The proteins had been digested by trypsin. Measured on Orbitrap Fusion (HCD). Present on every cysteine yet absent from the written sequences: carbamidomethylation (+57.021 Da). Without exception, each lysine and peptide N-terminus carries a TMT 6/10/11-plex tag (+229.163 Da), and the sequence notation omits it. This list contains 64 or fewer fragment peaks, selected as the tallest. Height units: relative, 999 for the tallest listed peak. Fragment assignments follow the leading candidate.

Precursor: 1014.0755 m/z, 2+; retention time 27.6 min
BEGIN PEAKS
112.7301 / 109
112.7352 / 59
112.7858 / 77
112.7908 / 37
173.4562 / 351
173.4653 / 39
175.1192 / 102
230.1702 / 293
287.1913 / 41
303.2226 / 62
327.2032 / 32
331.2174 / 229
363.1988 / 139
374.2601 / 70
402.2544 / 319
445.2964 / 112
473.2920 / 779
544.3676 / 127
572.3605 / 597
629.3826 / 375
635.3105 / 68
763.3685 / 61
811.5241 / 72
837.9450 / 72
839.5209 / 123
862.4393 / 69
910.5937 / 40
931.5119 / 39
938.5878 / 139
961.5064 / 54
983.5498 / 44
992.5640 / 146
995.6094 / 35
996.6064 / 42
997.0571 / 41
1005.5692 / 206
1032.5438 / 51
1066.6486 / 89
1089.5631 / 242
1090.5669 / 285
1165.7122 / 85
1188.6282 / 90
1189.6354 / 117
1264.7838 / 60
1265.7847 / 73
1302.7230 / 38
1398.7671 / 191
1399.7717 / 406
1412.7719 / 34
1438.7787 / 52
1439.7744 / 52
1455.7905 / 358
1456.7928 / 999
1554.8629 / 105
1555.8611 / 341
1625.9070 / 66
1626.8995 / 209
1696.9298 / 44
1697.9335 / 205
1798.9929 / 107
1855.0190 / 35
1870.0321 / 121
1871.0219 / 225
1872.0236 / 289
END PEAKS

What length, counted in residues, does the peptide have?
Length: 19 residues.

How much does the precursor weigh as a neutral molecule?
Taking the proton mass 1.00728 off the m/z and then multiplying by 2 gives 2026.136 Da.

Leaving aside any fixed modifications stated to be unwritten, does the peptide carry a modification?
The answer is no.

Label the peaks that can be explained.
- y(1)+ +R, 175.12
- y(3)+ +ST, 363.20
- y(6)+ +GTN, 635.31
- y(7)+ +Q, 763.37
- y(8)+ +V, 862.44
- y(9)+ +V, 961.51
- y(10)+ +A, 1032.54
- y(11)+ +G, 1089.56
- y(12)+ +V, 1188.63
- y(14)+ +PL, 1398.77
- y(15)+ +G, 1455.79
- y(16)+ +V, 1554.86
- y(17)+ +A, 1625.91
- y(18)+ +A, 1696.93
- b(1)+ +T, 331.22
- b(2)+ +A, 402.25
- b(3)+ +A, 473.29
- b(4)+ +V, 572.36
- b(5)+ +G, 629.38
- b(7)+ +PL, 839.52
- b(8)+ +V, 938.59
- b(9)+ +G, 995.61
- b(10)+ +A, 1066.65
- b(11)+ +V, 1165.71
- b(12)+ +V, 1264.78
- a(1)+, 303.22
- a(2)+, 374.26
- a(3)+, 445.30
- a(4)+, 544.37
- a(7)+, 811.52
- a(8)+, 910.59
- p-NH3++, 1005.57
- int(VVQ), 327.20
- whole tag, 230.17
- b(9)+ isotope, 996.61
- y(11)+ isotope, 1090.57
- y(12)+ isotope, 1189.64
- b(12)+ isotope, 1265.78

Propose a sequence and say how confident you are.
TAAVGPLVGAVVQGTNSTR (99%)

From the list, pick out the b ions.
b1, b2, b3, b4, b5, b7, b8, b9, b10, b11 and b12.